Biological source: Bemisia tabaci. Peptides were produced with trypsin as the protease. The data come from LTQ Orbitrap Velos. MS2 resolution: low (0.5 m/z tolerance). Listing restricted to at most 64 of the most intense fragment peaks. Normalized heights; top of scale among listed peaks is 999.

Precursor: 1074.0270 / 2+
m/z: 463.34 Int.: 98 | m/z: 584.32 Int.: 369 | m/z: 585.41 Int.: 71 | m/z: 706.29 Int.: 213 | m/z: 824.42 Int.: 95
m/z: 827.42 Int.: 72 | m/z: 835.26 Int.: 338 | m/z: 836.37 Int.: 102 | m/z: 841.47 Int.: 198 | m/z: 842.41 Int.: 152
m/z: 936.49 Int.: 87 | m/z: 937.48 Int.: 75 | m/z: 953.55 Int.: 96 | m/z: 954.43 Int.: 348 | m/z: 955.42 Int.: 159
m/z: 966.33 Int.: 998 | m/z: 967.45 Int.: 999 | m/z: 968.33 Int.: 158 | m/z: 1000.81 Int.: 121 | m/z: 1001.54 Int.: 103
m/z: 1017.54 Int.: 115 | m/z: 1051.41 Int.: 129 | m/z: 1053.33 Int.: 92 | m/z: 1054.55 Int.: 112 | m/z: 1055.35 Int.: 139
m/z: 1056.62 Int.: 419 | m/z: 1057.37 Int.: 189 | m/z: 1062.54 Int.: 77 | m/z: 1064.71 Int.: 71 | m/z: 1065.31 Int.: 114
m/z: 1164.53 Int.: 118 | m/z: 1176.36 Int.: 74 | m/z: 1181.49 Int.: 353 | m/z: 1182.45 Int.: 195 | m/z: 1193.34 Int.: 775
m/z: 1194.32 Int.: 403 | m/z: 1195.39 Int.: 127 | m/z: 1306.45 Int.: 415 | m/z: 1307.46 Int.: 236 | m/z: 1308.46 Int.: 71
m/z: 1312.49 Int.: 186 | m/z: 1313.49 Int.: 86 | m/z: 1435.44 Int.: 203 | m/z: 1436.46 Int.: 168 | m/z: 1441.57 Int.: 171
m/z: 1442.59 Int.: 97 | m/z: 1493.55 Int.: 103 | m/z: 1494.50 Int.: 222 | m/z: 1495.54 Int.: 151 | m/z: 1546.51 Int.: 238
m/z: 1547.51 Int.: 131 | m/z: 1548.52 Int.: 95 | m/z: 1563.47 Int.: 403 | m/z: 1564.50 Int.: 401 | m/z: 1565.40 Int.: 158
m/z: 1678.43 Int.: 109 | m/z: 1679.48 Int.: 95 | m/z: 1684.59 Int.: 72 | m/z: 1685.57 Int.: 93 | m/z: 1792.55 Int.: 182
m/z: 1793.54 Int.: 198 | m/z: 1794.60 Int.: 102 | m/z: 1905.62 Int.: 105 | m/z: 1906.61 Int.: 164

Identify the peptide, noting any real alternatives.
- IKINDQEINIMENEMNAK: 99%

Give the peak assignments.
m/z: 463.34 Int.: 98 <unknown> | m/z: 584.32 Int.: 369 <b5> | m/z: 585.41 Int.: 71 <b5 isotope> | m/z: 706.29 Int.: 213 <y6> | m/z: 824.42 Int.: 95 <b7-NH3>
m/z: 827.42 Int.: 72 <unknown> | m/z: 835.26 Int.: 338 <y7> | m/z: 836.37 Int.: 102 <y7 isotope> | m/z: 841.47 Int.: 198 <b7> | m/z: 842.41 Int.: 152 <unknown>
m/z: 936.49 Int.: 87 <b8-H2O> | m/z: 937.48 Int.: 75 <unknown> | m/z: 953.55 Int.: 96 <y16 2+> | m/z: 954.43 Int.: 348 <b8> | m/z: 955.42 Int.: 159 <b8 isotope>
m/z: 966.33 Int.: 998 <y8> | m/z: 967.45 Int.: 999 <unknown> | m/z: 968.33 Int.: 158 <unknown> | m/z: 1000.81 Int.: 121 <b17 2+> | m/z: 1001.54 Int.: 103 <unknown>
m/z: 1017.54 Int.: 115 <y17 2+> | m/z: 1051.41 Int.: 129 <b9-NH3> | m/z: 1053.33 Int.: 92 <unknown> | m/z: 1054.55 Int.: 112 <unknown> | m/z: 1055.35 Int.: 139 <unknown>
m/z: 1056.62 Int.: 419 <unknown> | m/z: 1057.37 Int.: 189 <unknown> | m/z: 1062.54 Int.: 77 <y9-NH3> | m/z: 1064.71 Int.: 71 <prec-H2O 2+> | m/z: 1065.31 Int.: 114 <unknown>
m/z: 1164.53 Int.: 118 <b10-NH3> | m/z: 1176.36 Int.: 74 <y10-NH3> | m/z: 1181.49 Int.: 353 <b10> | m/z: 1182.45 Int.: 195 <b10 isotope> | m/z: 1193.34 Int.: 775 <y10>
m/z: 1194.32 Int.: 403 <y10 isotope> | m/z: 1195.39 Int.: 127 <unknown> | m/z: 1306.45 Int.: 415 <y11> | m/z: 1307.46 Int.: 236 <y11 isotope> | m/z: 1308.46 Int.: 71 <unknown>
m/z: 1312.49 Int.: 186 <b11> | m/z: 1313.49 Int.: 86 <b11 isotope> | m/z: 1435.44 Int.: 203 <y12> | m/z: 1436.46 Int.: 168 <y12 isotope> | m/z: 1441.57 Int.: 171 <b12>
m/z: 1442.59 Int.: 97 <b12 isotope> | m/z: 1493.55 Int.: 103 <unknown> | m/z: 1494.50 Int.: 222 <unknown> | m/z: 1495.54 Int.: 151 <unknown> | m/z: 1546.51 Int.: 238 <y13-NH3>
m/z: 1547.51 Int.: 131 <y13-NH3 isotope> | m/z: 1548.52 Int.: 95 <unknown> | m/z: 1563.47 Int.: 403 <y13> | m/z: 1564.50 Int.: 401 <y13 isotope> | m/z: 1565.40 Int.: 158 <unknown>
m/z: 1678.43 Int.: 109 <y14> | m/z: 1679.48 Int.: 95 <y14 isotope> | m/z: 1684.59 Int.: 72 <b14> | m/z: 1685.57 Int.: 93 <b14 isotope> | m/z: 1792.55 Int.: 182 <y15>
m/z: 1793.54 Int.: 198 <y15 isotope> | m/z: 1794.60 Int.: 102 <unknown> | m/z: 1905.62 Int.: 105 <y16> | m/z: 1906.61 Int.: 164 <unknown>

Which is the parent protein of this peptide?
RRM domain-containing protein (BEMITA_LOCUS11264, A0A9P0F7E3), residues 347 to 364 (other genes whose proteins hold it: 1).

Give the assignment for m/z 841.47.
m/z: 841.47 | Ion: b7 | Description: the first 7 residues (IKINDQE), charge 1+

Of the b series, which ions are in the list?
b5, b7, b8, b10, b11, b12, b14 and b17.